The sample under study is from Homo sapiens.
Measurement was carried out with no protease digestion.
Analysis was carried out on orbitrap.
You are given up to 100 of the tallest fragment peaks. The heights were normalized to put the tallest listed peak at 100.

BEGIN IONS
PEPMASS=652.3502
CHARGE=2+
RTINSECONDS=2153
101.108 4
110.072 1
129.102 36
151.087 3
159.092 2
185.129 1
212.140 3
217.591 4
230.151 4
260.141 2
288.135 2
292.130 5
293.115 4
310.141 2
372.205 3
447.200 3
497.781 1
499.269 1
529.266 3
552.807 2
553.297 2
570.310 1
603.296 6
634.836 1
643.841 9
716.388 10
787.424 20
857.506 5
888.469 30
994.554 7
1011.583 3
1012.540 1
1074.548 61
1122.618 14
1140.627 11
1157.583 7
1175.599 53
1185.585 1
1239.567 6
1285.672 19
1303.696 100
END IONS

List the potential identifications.
KTWTALRHQY
Probability: 0.99

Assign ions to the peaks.
| m/z | ion |
|---|---|
| 101.108 | a1 |
| 110.072 | H immonium |
| 159.092 | W immonium |
| 185.129 | internal-AL |
| 212.140 | b2-H2O |
| 230.151 | b2 |
| 260.141 | internal-TW-CO |
| 288.135 | internal-TW |
| 292.130 | y2-H2O |
| 293.115 | y2-NH3 |
| 310.141 | y2 |
| 447.200 | y3 |
| 497.781 | b8^2 |
| 499.269 | b4-H2O |
| 529.266 | y8-NH3^2 |
| 552.807 | b9-H2O^2 |
| 553.297 | b9-NH3^2 |
| 570.310 | b5-H2O |
| 603.296 | y4 |
| 643.841 | prec-NH3^2 |
| 716.388 | y5 |
| 787.424 | y6 |
| 857.506 | b7 |
| 888.469 | y7 |
| 994.554 | b8 |
| 1074.548 | y8 |
| 1122.618 | b9 |
| 1157.583 | y9-H2O |
| 1175.599 | y9 |
| 1303.696 | prec |

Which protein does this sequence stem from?
Breast cancer anti-estrogen resistance protein 3 (BCAR3, O75815), residues 664 to 673.